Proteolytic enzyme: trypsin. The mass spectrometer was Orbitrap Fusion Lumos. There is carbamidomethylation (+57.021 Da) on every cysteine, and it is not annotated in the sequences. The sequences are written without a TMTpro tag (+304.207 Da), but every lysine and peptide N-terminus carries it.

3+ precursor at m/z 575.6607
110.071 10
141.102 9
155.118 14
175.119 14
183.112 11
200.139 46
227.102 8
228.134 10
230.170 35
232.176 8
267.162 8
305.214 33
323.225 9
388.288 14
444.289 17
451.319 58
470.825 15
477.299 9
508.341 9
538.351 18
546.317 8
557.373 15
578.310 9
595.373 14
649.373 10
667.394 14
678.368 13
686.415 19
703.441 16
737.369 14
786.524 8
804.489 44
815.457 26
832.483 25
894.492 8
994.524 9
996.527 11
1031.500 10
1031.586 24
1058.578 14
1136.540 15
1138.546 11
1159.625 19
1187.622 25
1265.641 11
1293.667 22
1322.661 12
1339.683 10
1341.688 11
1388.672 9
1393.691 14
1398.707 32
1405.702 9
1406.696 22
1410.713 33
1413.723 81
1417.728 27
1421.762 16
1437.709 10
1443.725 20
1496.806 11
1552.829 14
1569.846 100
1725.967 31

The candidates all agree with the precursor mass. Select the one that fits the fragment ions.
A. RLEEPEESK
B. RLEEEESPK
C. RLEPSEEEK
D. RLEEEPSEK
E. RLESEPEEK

A - RLEEPEESK. Tally of matched b and y ions: 7 for A, 3 for B, 2 for C, 5 for D and 2 for E.

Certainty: very high, 99%
Ions assigned: 305.21 intact tag; 451.32 y1+; 538.35 y2+; 557.37 b2-NH3+; 667.39 y3+; 686.42 b3-NH3+; 703.44 b3+; 804.49 a4+; 815.46 b4-NH3+; 832.48 b4+; 1058.58 b6+; 1159.63 a7+; 1187.62 b7+